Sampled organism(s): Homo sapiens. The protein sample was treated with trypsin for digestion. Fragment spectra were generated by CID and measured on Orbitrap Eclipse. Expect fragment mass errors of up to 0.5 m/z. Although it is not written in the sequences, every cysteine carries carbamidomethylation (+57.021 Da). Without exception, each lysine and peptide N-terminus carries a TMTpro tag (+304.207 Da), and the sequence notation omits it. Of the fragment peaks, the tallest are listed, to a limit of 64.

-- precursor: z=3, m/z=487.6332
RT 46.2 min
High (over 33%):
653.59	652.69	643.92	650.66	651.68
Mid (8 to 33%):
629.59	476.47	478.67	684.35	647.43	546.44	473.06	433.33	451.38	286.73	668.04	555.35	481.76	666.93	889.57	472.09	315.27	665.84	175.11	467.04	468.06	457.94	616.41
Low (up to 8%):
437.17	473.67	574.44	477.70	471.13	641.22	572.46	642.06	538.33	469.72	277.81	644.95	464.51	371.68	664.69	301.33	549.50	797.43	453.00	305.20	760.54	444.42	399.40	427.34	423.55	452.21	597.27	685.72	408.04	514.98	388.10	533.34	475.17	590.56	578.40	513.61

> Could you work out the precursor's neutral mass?
1459.878 Da, found by subtracting 1.00728 from the m/z and multiplying the difference by 3.

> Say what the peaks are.
175.11 y1 +R | 444.42 y3 +LR | 572.46 y4 +Q | 286.73 y4²⁺ | 514.98 y8²⁺ | 433.33 b1 +Q | 546.44 b2 +L | 647.43 b3 +T | 760.54 b4 +L | 889.57 b5 +E | 643.92 b8²⁺ +QLR | 427.34 y3-NH3 | 555.35 y4-NH3 | 481.76 prec-H2O³⁺

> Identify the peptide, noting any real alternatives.
QLTLEQLRR
Posterior probability: 99%

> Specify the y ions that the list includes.
y1, y3, y4 and y8.